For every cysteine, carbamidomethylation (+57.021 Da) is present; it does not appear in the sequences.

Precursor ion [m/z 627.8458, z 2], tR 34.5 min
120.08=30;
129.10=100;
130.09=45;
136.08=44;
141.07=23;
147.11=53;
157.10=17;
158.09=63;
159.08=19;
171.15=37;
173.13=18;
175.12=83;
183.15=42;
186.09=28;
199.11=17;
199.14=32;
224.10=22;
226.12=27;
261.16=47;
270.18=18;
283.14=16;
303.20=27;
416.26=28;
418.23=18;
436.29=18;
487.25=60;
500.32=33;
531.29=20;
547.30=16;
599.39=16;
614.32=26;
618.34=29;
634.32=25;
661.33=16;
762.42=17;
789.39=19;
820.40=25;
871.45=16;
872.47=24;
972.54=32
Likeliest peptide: NAPPIKFPENK, 0.99
Mods: none; Molecular formula: C58H91N15O16; Theoretical neutral mass: 1253.6768 Da; Bonds covered: 7 of 10; Neutral mass: 1253.677 Da; Order not shown by the fragments: N1-A2, P4-I5, P8-E9
Peak labels: immonium F at 120.08, y1-H2O+ at 129.10, y1-NH3+ at 130.09, y1+ at 147.11, a2+ at 158.09, b2+ at 186.09, y2+ at 261.16, b3+ at 283.14, int. PPIK at 436.29, y4+ at 487.25, y5+ at 634.32, y6+ at 762.42, y8+ at 972.54

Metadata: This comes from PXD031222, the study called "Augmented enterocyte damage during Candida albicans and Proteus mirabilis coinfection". Organisms in this study: Candida albicans and Proteus mirabilis HI4320. Conditions of this sample: strain: HI4320; medium: KBM cell culture medium; treatment: none (unconditioned medium); time: 5 h. For digestion, trypsin was used. Run on Q Exactive HF.